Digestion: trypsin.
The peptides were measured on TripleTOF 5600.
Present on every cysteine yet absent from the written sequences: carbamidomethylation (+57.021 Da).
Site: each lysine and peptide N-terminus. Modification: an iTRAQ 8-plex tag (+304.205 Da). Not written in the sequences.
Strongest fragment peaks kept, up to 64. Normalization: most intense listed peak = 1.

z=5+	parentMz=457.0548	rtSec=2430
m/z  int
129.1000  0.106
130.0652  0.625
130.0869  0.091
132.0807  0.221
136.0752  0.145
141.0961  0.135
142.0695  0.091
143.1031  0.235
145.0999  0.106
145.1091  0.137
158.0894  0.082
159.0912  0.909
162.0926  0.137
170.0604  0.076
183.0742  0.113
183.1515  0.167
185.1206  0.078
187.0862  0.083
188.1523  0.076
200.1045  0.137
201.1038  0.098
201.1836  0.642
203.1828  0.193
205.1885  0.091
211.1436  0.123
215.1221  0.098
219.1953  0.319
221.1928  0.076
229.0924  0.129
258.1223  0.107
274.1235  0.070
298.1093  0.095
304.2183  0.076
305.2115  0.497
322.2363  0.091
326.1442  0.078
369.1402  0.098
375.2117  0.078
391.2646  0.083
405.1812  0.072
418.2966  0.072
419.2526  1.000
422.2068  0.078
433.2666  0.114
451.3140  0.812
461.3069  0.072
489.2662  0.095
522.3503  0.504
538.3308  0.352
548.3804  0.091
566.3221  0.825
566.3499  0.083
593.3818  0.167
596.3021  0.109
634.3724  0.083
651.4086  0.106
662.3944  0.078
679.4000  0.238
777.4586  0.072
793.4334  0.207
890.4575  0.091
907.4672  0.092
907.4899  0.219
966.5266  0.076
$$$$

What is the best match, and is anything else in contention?
NFINNPLAQADWAAK - 0.99

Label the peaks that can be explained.
| m/z | ion |
|---|---|
| 159.0912 | imm(W) |
| 211.1436 | internal PL |
| 229.0924 | internal NN |
| 258.1223 | internal WA |
| 305.2115 | cleaved tag |
| 326.1442 | internal NNP |
| 419.2526 | b(1)+ |
| 451.3140 | y(1)+ |
| 522.3503 | y(2)+ |
| 538.3308 | a(2)+ |
| 566.3221 | b(2)+ |
| 593.3818 | y(3)+ |
| 596.3021 | internal PLAQAD |
| 651.4086 | a(3)+ |
| 679.4000 | b(3)+ |
| 793.4334 | b(4)+ |
| 890.4575 | b(5)-NH3+ |
| 907.4899 | b(5)+ |

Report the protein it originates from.
Myosin-9 (Myh9, Q8VDD5), residues 15 to 29.

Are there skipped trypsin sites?
It has none.

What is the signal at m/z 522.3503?
That's y(2)+ at m/z 522.3503, in other words the last 2 residues (AK), charge 1+.